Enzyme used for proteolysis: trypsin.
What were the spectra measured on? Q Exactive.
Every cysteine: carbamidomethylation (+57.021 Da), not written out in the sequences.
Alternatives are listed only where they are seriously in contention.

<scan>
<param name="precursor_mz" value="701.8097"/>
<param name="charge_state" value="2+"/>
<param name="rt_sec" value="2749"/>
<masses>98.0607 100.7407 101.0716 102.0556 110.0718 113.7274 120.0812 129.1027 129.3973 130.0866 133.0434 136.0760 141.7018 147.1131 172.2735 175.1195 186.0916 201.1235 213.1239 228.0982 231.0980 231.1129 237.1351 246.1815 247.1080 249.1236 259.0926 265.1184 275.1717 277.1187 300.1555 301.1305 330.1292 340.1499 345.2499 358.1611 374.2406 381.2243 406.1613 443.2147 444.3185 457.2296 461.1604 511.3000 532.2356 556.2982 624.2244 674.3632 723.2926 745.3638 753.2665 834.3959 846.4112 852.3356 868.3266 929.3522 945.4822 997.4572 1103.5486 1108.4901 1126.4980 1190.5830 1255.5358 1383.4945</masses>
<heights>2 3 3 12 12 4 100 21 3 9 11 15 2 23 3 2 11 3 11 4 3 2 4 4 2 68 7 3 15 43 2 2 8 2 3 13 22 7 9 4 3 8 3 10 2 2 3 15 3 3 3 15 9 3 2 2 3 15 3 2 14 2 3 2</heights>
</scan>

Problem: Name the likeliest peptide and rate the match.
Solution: FEEYCYHVGAK
P(correct): 99%

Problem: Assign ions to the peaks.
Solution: Imm-E = 102.06, Imm-H = 110.07, Imm-F = 120.08, y1-H2O = 129.10, y1-NH3 = 130.09, Imm-C(cam) = 133.04, Imm-Y = 136.08, y1 = 147.11, y2-NH3 = 201.12, int EE-CO = 231.10, int HV = 237.14, a2 = 249.12, int EE = 259.09, y3 = 275.17, b2 = 277.12, int YH = 301.13, y4 = 374.24, b3 = 406.16, int CYH = 461.16, y5 = 511.30, int YCYH = 624.22, y6 = 674.36, y7 = 834.40, y8 = 997.46, y9-H2O = 1108.49, y9 = 1126.50, y10 = 1255.54